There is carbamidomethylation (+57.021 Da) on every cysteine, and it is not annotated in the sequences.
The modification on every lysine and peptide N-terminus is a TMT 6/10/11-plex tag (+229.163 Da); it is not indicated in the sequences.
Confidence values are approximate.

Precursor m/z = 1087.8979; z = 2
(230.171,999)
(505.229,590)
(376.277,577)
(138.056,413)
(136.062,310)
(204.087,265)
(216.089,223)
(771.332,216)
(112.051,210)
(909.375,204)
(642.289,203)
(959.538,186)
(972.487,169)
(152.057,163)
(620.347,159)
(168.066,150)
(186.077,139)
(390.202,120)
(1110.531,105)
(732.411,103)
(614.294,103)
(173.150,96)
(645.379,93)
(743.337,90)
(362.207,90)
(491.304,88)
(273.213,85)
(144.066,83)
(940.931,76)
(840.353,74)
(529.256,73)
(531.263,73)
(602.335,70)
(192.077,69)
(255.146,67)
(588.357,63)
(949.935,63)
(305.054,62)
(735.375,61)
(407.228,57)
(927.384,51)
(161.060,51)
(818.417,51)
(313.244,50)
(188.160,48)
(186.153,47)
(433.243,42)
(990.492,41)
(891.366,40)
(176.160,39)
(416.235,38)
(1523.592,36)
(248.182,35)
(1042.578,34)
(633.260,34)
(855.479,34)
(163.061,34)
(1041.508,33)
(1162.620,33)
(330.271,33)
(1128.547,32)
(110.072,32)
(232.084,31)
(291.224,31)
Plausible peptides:
#1 CDHES[Phospho]S[Phospho]PGT[Phospho]DEDK | 0.99
Modifications: phosphorylation on S5, phosphorylation on S6 and phosphorylation on T9
Calculated mass: 2173.7719 Da
Precursor mass error: +4.3 ppm
Matched intensity: 46%
Backbone bonds with an ion: 8 of 12
Source protein: Peptidyl-prolyl cis-trans isomerase G (Ppig, A2AR02)
Order not fixed by the main ion series: S5-T9
Fragment annotation:
(230.171,999) [tag ion]
(505.229,590) [b2]
(376.277,577) [y1]
(138.056,413) [?]
(136.062,310) [?]
(204.087,265) [?]
(216.089,223) [?]
(771.332,216) [b4]
(112.051,210) [?]
(909.375,204) [?]
(642.289,203) [b3]
(959.538,186) [?]
(972.487,169) [y7-H3PO4]
(152.057,163) [?]
(620.347,159) [y3]
(168.066,150) [?]
(186.077,139) [?]
(390.202,120) [b1]
(1110.531,105) [?]
(732.411,103) [?]
(614.294,103) [a3]
(173.150,96) [?]
(645.379,93) [?]
(743.337,90) [a4]
(362.207,90) [a1]
(491.304,88) [y2]
(273.213,85) [?]
(144.066,83) [?]
(940.931,76) [?]
(840.353,74) [b5-H3PO4]
(529.256,73) [?]
(531.263,73) [?]
(602.335,70) [y3-H2O]
(192.077,69) [?]
(255.146,67) [?]
(588.357,63) [?]
(949.935,63) [?]
(305.054,62) [?]
(735.375,61) [y4]
(407.228,57) [?]
(927.384,51) [?]
(161.060,51) [?]
(818.417,51) [y5-H3PO4]
(313.244,50) [?]
(188.160,48) [?]
(186.153,47) [?]
(433.243,42) [?]
(990.492,41) [?]
(891.366,40) [?]
(176.160,39) [?]
(416.235,38) [?]
(1523.592,36) [?]
(248.182,35) [?]
(1042.578,34) [?]
(633.260,34) [?]
(855.479,34) [?]
(163.061,34) [?]
(1041.508,33) [?]
(1162.620,33) [?]
(330.271,33) [?]
(1128.547,32) [?]
(110.072,32) [imm H]
(232.084,31) [?]
(291.224,31) [?]

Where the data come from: Sample: Mus musculus. Sample details: strain: C57BL/6J; material: pancreatic islets.